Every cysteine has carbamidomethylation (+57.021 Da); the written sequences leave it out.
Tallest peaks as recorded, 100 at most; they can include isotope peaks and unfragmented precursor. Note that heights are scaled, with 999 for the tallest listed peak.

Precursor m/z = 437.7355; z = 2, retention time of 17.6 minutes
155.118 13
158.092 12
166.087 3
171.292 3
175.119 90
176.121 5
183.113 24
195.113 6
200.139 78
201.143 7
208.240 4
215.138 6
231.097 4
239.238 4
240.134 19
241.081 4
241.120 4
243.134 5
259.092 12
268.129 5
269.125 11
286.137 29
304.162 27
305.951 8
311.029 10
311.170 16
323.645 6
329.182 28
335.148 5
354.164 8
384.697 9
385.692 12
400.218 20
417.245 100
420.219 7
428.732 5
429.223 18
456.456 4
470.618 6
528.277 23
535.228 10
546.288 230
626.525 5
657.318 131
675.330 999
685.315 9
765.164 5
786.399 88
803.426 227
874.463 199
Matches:
1. AKEELER (prob. 0.98)
Mods: none
Theoretical neutral mass: 873.4556 Da
Error: +1.0 ppm
Share of listed intensity explained: 92%
Backbone bonds with an ion: 6 of 6
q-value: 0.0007
Residues the ladder does not order: none
Assignments:
* 158.092 = y1-NH3
* 175.119 = y1
* 176.121 = y1 isotope
* 183.113 = b2-NH3
* 200.139 = b2
* 201.143 = b2 isotope
* 215.138 = internal-EL-CO
* 231.097 = internal-EE-CO
* 241.081 = internal-EE-H2O
* 243.134 = internal-EL
* 259.092 = internal-EE
* 304.162 = y2
* 311.170 = b3-H2O
* 329.182 = b3
* 400.218 = y3-NH3
* 417.245 = y3
* 428.732 = prec-H2O 2+
* 429.223 = prec-NH3 2+
* 528.277 = y4-H2O
* 546.288 = y4
* 657.318 = y5-H2O
* 675.330 = y5
* 786.399 = y6-NH3
* 803.426 = y6
* 874.463 = prec

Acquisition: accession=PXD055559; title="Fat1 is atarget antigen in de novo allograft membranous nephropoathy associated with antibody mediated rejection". Organism: Homo sapiens. The sample: material: kidney allograft glomeruli (laser-microdissected, FFPE). The sample was digested using trypsin. Spectra were acquired on Q Exactive.